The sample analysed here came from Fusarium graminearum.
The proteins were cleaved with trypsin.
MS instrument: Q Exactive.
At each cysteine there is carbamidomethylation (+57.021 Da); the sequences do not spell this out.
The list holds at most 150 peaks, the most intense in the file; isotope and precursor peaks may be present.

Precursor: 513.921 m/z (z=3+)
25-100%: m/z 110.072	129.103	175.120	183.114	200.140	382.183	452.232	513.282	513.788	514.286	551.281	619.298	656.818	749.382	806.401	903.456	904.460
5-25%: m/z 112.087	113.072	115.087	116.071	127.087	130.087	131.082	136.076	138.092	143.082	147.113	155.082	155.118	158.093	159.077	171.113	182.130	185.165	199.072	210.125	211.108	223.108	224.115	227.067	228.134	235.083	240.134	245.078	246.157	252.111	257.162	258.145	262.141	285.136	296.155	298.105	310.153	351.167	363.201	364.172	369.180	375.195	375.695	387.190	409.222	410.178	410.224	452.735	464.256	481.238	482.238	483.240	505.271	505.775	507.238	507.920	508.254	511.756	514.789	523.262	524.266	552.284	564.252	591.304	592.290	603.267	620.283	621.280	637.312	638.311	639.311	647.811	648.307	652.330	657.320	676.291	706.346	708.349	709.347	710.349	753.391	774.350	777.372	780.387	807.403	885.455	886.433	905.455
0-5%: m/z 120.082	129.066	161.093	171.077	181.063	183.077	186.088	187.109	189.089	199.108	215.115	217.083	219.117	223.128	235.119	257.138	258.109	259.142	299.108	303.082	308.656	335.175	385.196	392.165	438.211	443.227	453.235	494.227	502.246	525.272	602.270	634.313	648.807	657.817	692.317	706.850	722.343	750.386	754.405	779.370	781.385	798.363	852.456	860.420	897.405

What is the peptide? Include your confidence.
QVGTNHPGPTSTSTR
Match confidence: secure, 99%
Alternatives: none

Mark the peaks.
ion	m/z
imm(H)	110.07
imm(R-NH3)	112.09
PG-CO internal	127.09
GT-CO internal	131.08
PG internal	155.08
y1-NH3+	158.09
GT internal	159.08
TS-CO internal	161.09
TS-H2O internal	171.08
PT-CO internal	171.11
y1+	175.12
TS internal	189.09
PT internal	199.11
a2+	200.14
b2-H2O+	210.13
b2-NH3+	211.11
y4-NH3++	224.12
b2+	228.13
HP internal	235.12
VGT-H2O internal	240.13
NH internal	252.11
a3+	257.16
VGT internal	258.15
y2-NH3+	259.14
b6-H2O++	310.15
y3+	363.20
b4-NH3+	369.18
y7++	375.20
y7++ M+1	375.70
b8-H2O++	387.19
GTNH internal	410.18
y13+++	438.21
y9-H2O++	443.23
y9++	452.23
y9++ M+1	452.74
y9++ M+2	453.24
b5-H2O+	482.24
b5-H2O+ M+1	483.24
precursor-H2O+++	507.92
precursor-H2O+++ M+1	508.25
y10-H2O++	511.76
y5+	551.28
y5+ M+1	552.28
b6-H2O+	619.30
b6-NH3+	620.28
y6-H2O+	634.31
b6+	637.31
y13-H2O++	647.81
y13-H2O++ M+1	648.31
y13-H2O++ M+2	648.81
y6+	652.33
y13++	656.82
y13++ M+1	657.32
y13++ M+2	657.82
y14++	706.35
y14++ M+1	706.85
y7+	749.38
y7+ M+1	750.39
b8-NH3+	774.35
y8+	806.40
y8+ M+1	807.40
y9-H2O+	885.46
y9-NH3+	886.43
y9+	903.46
y9+ M+1	904.46